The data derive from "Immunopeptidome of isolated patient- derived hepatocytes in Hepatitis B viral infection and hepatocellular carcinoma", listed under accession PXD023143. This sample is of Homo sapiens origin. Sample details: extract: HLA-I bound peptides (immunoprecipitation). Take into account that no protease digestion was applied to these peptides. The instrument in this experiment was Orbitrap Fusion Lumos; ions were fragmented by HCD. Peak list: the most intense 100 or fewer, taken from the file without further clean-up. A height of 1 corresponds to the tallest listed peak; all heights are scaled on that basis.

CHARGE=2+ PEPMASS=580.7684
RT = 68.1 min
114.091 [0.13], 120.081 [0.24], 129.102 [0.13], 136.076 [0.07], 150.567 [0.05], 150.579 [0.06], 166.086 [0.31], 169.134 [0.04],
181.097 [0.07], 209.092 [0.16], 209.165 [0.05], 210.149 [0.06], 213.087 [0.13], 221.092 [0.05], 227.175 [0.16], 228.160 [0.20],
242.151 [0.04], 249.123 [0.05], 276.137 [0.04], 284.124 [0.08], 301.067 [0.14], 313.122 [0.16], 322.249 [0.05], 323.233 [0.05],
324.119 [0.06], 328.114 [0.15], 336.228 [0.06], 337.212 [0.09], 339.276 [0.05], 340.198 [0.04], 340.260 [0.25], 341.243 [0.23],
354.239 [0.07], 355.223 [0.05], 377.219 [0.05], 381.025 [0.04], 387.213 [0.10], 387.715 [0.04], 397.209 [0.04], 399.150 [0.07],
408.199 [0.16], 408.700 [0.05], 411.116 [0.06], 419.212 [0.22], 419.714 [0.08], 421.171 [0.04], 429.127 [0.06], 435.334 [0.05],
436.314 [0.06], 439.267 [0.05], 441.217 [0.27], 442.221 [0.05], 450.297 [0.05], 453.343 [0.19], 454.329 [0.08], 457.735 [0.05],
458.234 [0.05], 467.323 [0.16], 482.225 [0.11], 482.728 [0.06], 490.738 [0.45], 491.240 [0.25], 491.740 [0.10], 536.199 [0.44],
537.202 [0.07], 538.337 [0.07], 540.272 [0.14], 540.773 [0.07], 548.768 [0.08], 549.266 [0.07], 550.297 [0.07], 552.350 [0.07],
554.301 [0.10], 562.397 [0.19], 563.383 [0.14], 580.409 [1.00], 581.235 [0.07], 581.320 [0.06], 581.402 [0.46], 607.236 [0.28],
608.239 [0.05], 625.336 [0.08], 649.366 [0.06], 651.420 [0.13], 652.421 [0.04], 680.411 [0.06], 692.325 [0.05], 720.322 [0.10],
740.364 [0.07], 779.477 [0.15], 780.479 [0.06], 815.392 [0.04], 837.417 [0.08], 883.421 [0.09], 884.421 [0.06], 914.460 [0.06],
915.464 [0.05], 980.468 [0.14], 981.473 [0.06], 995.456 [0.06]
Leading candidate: [-17.0265]-QPDPDAIKM[+15.9949]F
Confidence: confident
Lower-ranked matches: none in contention
Calculated monoisotopic mass: 1159.5220 Da
Share of listed intensity explained: 33%
Bond coverage: 8 of 9
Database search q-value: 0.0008
From protein: CUGBP Elav-like family member 2 (CELF2, O95319)
Location: 34-43
Species: Homo sapiens
Neutral mass: 1159.522 Da
Labelled peaks: 120.081 [immonium F], 166.086 [y1], 181.097 [a2], 209.092 [b2], 249.123 [y2-CH4SO], 284.124 [internal-PDA], 313.122 [y2], 324.119 [b3], 328.114 [internal-DPD], 377.219 [y3-CH4SO], 387.213 [y7-CH4SO(2+)], 387.715 [y7-CH4SO(2+) M+1], 397.209 [internal-PDAI], 399.150 [internal-DPDA], 419.212 [y7(2+)], 419.714 [y7(2+) M+1], 421.171 [b4], 441.217 [y3], 442.221 [y3 M+1], 536.199 [b5], 537.202 [b5 M+1], 548.768 [parent-CH4SO(2+)], 549.266 [parent-CH4SO(2+) M+1], 554.301 [y4], 607.236 [b6], 608.239 [b6 M+1], 625.336 [y5], 692.325 [a7], 720.322 [b7], 740.364 [y6], 837.417 [y7], 995.456 [b9]